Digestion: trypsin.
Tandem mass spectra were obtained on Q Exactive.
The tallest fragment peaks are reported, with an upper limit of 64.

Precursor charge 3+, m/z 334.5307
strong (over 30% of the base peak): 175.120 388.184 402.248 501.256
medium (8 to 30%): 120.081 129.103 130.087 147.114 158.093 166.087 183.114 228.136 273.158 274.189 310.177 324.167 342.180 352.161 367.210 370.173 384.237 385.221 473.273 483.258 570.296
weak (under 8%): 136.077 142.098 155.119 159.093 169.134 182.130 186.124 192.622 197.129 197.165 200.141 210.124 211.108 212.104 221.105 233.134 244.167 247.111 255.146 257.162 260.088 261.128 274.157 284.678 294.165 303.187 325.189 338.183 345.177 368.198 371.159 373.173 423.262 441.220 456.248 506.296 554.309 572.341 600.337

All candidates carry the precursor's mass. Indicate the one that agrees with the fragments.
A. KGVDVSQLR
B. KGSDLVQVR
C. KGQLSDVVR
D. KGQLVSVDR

Pick B, KGSDLVQVR. In terms of matched b and y ions, the counts are 2 for A, 7 for B, 3 for C and 2 for D.

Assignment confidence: very strong
Peak labels:
y1 175.120
y2 274.189
y3 402.248
b2 186.124
b3 273.158
b4 388.184
b6 600.337
y1-17 158.093
y2-17 257.162
y3-18 384.237
y3-17 385.221
b3-18 255.146
b4-18 370.173
b4-17 371.159
b5-18 483.258
a6 572.341
internal VQ-28 200.141
internal VQ 228.136
internal GSD 260.088
internal GSDL 373.173
internal DLVQ 456.248